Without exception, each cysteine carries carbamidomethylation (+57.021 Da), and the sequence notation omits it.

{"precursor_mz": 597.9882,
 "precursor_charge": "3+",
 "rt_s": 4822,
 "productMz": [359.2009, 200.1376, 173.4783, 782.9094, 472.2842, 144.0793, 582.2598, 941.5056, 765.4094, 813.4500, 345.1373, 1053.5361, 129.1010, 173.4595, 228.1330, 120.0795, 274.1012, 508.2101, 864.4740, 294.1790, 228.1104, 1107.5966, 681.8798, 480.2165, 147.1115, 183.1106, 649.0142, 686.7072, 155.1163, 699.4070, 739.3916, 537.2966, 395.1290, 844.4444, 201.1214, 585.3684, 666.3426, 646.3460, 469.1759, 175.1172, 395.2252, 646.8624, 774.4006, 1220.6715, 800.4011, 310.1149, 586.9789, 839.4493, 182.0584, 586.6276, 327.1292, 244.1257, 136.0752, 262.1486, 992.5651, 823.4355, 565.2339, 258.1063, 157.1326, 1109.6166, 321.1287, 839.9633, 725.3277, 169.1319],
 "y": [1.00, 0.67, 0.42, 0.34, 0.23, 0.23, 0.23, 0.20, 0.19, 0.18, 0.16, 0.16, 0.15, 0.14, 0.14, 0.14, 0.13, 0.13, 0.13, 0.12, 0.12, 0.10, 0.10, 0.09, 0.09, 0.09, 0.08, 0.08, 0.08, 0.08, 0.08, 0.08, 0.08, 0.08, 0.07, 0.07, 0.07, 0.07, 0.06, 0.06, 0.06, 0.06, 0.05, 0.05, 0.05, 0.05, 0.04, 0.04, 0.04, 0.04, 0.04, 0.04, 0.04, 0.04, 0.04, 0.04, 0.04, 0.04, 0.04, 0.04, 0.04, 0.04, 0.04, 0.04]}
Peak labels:
147.1115 → y1
294.1790 → y2
395.2252 → y3
537.2966 → y5
666.3426 → y6
765.4094 → y7
864.4740 → y8
992.5651 → y9
1107.5966 → y10
1220.6715 → y11
681.8798 → y13²⁺
739.3916 → y14²⁺
782.9094 → y15²⁺
839.4493 → y16²⁺
228.1330 → b2
129.1010 → y1-H2O
774.4006 → y15-NH3²⁺
200.1376 → a2
244.1257 → int. AAT
258.1063 → int. DAA
274.1012 → int. SDA
345.1373 → int. SDAA
120.0795 → immonium F
Match: NLSDAAIDKVVEAATFK, 99%
Mods: none | Chemical formula: C79H130N20O27 | Cleavages seen: 14 of 16 | Observed mass: 1790.943 Da | Order taken from the database: none

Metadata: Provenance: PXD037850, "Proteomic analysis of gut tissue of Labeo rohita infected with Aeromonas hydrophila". The sample was prepared from Labeo rohita. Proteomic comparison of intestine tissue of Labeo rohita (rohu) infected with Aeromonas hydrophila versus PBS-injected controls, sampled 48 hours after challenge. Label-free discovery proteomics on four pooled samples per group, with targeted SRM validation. Sample conditions: material: intestine tissue; treatment: vehicle (PBS injection); time: 48 hours post infection. Proteins were subjected to digestion with trypsin. Instrument used: Orbitrap Fusion. Fragmentation used: HCD.